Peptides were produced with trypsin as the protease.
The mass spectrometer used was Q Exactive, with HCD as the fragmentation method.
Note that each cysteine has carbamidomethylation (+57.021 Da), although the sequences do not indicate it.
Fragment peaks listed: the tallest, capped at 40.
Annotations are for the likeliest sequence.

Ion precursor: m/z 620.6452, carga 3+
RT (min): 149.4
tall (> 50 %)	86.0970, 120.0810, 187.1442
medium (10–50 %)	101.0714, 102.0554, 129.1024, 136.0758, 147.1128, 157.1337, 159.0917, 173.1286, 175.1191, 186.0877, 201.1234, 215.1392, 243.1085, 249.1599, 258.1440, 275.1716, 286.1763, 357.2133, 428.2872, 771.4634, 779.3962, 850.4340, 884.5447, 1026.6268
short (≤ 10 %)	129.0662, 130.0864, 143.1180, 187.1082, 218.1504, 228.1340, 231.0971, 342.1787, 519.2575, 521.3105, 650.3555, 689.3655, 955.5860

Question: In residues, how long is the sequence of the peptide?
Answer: 16 residues in total.

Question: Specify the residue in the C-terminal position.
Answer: K = lysine.

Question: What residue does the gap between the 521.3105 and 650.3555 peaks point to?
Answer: Gap: 129.0450 | Match: glutamate (E) | Residue mass: 129.0426

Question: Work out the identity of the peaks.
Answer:
147.1128	y1 +K
275.1716	y2 +Q
521.3105	y4 +FV
650.3555	y5 +E
779.3962	y6 +E
850.4340	y7 +A
519.2575	b4
689.3655	b6 +VA
129.1024	y1-H2O
130.0864	y1-NH3
258.1440	y2-NH3
357.2133	y3-NH3
249.1599	a2
228.1340	internal IN
243.1085	internal NQ
342.1787	internal NQV
86.0970	imm. L/I
101.0714	imm. Q
102.0554	imm. E
120.0810	imm. F
136.0758	imm. Y

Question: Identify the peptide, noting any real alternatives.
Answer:
- YINQVAFSSAEEFVQK, probability 0.99

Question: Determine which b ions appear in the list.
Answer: b4 and b6.

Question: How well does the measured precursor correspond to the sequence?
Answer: m/z (calc) = 620.6440; error = +2.0 ppm.